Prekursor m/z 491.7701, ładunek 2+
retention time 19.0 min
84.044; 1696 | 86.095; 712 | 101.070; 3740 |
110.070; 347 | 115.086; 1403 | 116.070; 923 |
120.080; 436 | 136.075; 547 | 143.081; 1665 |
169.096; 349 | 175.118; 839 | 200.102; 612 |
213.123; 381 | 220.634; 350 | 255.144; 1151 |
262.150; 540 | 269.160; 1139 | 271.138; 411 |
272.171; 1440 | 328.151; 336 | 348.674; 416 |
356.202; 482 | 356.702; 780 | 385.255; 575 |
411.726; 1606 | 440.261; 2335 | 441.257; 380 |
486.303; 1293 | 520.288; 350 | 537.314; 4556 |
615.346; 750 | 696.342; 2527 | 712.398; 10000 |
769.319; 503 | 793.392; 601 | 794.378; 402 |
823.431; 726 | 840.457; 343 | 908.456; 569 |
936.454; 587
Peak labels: 175.118 = y1 +R; 272.171 = y2 +P; 385.255 = y3 +L; 486.303 = y4 +T; 615.346 = y5 +E; 712.398 = y6 +P; 356.702 = y6^2; 840.457 = y7 +Q; 143.081 = b2 +AA; 271.138 = b3 +Q; 255.144 = y2-17; 823.431 = y7-17; 411.726 = y7-18^2; 115.086 = a2; 200.102 = internal AQ; 328.151 = internal PET; 84.044 = E-18 immonium; 86.095 = L/I immonium; 101.070 = Q immonium
Top hit: AAQPETLPR
Probability: 99%
Formula: C42H71N13O14
Calculated mass: 981.5243 Da
Error: +1.3 ppm
Protein match: Uncharacterized protein (TGME49_225020, S8G5Q1)
Residues: 82-90
Protein's organism: Toxoplasma gondii
Order not shown by the fragments: none

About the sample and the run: Sample source (organism): Toxoplasma gondii ME49. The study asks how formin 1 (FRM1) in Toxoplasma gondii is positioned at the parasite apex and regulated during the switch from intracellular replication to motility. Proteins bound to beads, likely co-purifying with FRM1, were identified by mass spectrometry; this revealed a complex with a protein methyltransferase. Sample conditions: strain: ME49; extract: in-gel tryptic digest. Digested with trypsin. Mass spectrometer used: Orbitrap Eclipse.